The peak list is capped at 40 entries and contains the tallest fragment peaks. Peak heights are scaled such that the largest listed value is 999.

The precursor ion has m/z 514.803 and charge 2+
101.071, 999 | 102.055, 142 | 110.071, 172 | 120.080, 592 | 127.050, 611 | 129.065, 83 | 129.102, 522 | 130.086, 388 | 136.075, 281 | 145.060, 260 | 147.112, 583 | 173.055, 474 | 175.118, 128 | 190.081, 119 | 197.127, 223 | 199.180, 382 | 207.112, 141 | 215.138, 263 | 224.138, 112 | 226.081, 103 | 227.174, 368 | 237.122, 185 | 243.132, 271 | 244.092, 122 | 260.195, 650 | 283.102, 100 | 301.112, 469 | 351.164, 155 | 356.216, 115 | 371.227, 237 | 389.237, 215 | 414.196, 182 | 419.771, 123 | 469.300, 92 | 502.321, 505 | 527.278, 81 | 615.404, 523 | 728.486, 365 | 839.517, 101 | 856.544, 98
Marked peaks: {"147.112": "y1+", "260.195": "y2+", "389.237": "y3+", "502.321": "y4+", "615.404": "y5+", "728.486": "y6+", "856.544": "y7+", "173.055": "b2+", "301.112": "b3+", "414.196": "b4+", "527.278": "b5+", "129.102": "y1-H2O+", "130.086": "y1-NH3+", "371.227": "y3-H2O+", "839.517": "y7-NH3+", "419.771": "y7-H2O++", "283.102": "b3-H2O+", "145.060": "a2+", "199.180": "internal LI-CO", "215.138": "internal LE-CO", "227.174": "internal LI", "243.132": "internal LE", "244.092": "internal DQ", "356.216": "internal ILE", "469.300": "internal LILE", "101.071": "imm. Q", "102.055": "imm. E"}
Candidates, best first:
#1 GDQLILEIK (99%)
Matched intensity: 75% | Bond coverage: 7 of 8

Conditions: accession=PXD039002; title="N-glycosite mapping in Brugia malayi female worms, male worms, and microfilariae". The sample comes from Brugia malayi. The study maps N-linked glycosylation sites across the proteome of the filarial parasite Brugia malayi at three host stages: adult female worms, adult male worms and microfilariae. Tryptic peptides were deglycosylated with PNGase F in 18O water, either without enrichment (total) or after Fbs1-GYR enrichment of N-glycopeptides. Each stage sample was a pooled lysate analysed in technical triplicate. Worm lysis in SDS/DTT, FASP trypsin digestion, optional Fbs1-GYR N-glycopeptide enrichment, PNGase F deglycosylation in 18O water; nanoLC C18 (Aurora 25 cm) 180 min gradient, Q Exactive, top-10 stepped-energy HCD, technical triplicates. Recorded for this sample: material: whole worms; time: adult male; treatment: PNGase F deglycosylation in 18O water; extract: total tryptic peptides (no enrichment). The digest was prepared with trypsin. Instrument for these spectra: Q Exactive.